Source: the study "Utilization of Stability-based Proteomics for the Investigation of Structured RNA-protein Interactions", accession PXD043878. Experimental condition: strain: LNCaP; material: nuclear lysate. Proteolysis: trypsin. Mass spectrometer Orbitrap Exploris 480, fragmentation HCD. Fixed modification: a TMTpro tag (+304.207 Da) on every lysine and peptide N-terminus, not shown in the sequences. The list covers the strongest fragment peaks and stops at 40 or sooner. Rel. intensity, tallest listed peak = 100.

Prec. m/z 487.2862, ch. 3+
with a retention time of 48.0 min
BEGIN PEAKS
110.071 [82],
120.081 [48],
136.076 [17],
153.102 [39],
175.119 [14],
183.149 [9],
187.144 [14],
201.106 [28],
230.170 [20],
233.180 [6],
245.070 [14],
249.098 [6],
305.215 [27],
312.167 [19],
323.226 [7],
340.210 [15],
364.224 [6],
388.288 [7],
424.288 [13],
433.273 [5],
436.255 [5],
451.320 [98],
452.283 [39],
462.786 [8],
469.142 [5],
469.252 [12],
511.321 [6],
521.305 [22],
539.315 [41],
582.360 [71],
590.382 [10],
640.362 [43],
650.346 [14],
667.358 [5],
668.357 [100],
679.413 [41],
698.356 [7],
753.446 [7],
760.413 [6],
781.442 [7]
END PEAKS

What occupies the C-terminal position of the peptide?
Lysine (K)

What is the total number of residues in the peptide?
The peptide has 7 residues.

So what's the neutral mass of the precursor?
By the relation M = (m/z − 1.00728) × 3, M is 1458.837 Da.

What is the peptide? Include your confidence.
FSEIPMK
Confidence: 99%

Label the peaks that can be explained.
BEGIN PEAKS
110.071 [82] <?>,
120.081 [48] <immonium F>,
136.076 [17] <?>,
153.102 [39] <?>,
175.119 [14] <?>,
183.149 [9] <?>,
187.144 [14] <?>,
201.106 [28] <?>,
230.170 [20] <?>,
233.180 [6] <?>,
245.070 [14] <?>,
249.098 [6] <?>,
305.215 [27] <intact tag>,
312.167 [19] <?>,
323.226 [7] <?>,
340.210 [15] <y3 2+>,
364.224 [6] <?>,
388.288 [7] <?>,
424.288 [13] <a1>,
433.273 [5] <?>,
436.255 [5] <?>,
451.320 [98] <y1>,
452.283 [39] <b1>,
462.786 [8] <?>,
469.142 [5] <?>,
469.252 [12] <?>,
511.321 [6] <a2>,
521.305 [22] <b2-H2O>,
539.315 [41] <b2>,
582.360 [71] <y2>,
590.382 [10] <?>,
640.362 [43] <a3>,
650.346 [14] <b3-H2O>,
667.358 [5] <?>,
668.357 [100] <b3>,
679.413 [41] <y3>,
698.356 [7] <?>,
753.446 [7] <a4>,
760.413 [6] <?>,
781.442 [7] <b4>
END PEAKS

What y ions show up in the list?
y1, y2 and y3.

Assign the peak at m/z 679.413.
m/z 679.413 is due to y3, that is, the last 3 residues (PMK), charge 1+.

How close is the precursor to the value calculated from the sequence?
The calculated m/z equals 487.2873; accordingly, the error equals -2.3 ppm.

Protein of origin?
SWI/SNF-related matrix-associated actin-dependent regulator of chromatin subfamily D member 2 (SMARCD2, Q92925), residues 370 to 376.